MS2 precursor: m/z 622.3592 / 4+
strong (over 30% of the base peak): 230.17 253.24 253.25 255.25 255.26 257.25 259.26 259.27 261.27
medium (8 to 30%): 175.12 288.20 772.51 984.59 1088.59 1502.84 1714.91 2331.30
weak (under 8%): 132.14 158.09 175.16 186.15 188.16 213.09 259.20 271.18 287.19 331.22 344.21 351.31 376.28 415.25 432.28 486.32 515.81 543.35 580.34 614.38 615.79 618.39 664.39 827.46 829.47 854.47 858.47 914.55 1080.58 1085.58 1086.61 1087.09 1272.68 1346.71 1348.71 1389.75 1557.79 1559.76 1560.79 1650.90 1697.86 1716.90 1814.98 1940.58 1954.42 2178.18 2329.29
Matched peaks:
158.09: y1-NH3
175.12: y1
230.17: tag ion
259.20: a1
271.18: y2-NH3
287.19: b1
288.20: y2
344.21: b2
415.25: b3
515.81: y6(2+)
580.34: y7(2+)
664.39: b9(2+)
772.51: b4
984.59: b6
1389.75: y9
1502.84: y10
1714.91: y12
Leading candidate: [TMT6plex]-GGAK[TMT6plex]PDLTEEQK[TMT6plex]QEIR
How sure: 90%
Formula: C99[13C]12H187N26[15N]3O34
Calculated mass: 2485.4109 Da
Error: -1.3 ppm
Intensity explained: 19%
Source protein: Centrin-1 (MGAL_10B060771, A0A8B6BX68)
Residues: 18-33
Order taken from the database: P5-D6, T8-E9, Q11-E14

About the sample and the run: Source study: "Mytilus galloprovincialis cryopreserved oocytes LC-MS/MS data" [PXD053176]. Source organism: Mytilus galloprovincialis. For digestion, trypsin was used. The instrument was LTQ Orbitrap Elite.